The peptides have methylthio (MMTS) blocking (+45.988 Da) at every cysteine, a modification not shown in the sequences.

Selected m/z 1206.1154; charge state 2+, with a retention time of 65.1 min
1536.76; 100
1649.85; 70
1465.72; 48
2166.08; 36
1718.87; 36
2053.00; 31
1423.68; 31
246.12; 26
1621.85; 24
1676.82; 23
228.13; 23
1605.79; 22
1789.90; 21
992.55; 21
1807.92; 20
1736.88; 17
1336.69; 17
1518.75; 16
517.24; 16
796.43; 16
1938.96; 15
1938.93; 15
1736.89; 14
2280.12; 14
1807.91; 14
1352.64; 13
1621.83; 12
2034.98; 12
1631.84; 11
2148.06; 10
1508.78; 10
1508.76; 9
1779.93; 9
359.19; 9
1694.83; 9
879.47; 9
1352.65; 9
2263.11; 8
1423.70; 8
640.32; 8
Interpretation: LPSVQDRPVSQEEALSAMNLNL [very strong, 99%]
PTMs: none
Monoisotopic mass: 2410.2162 Da
Mass error: +0.0 ppm
Cleavages seen: 14 of 21
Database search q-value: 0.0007
Precursor neutral mass: 2410.216 Da
Assignments:
m/z 228.13: y(2)-H2O
m/z 640.32: b(6)
m/z 796.43: b(7)
m/z 992.55: b(9)
m/z 1336.69: b(12)
m/z 1465.72: b(13)
m/z 1508.76: a(14)
m/z 1518.75: y(14)
m/z 1536.76: b(14)
m/z 1621.85: a(15)
m/z 1631.84: b(15)-H2O
m/z 1649.85: b(15)
m/z 1718.87: b(16)-H2O
m/z 1736.88: b(16)
m/z 1789.90: b(17)-H2O
m/z 1807.92: b(17)
m/z 1938.96: b(18)
m/z 2034.98: b(19)-H2O
m/z 2053.00: b(19)
m/z 2148.06: b(20)-H2O
m/z 2166.08: b(20)
m/z 2263.11: b(21)-NH3
m/z 2280.12: b(21)

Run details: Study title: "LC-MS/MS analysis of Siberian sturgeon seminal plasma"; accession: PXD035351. Species of origin: Acipenser baerii. Experimental condition: material: seminal plasma; treatment: LH-RH injection. Digestion enzyme: trypsin. The data come from Orbitrap Exploris 480.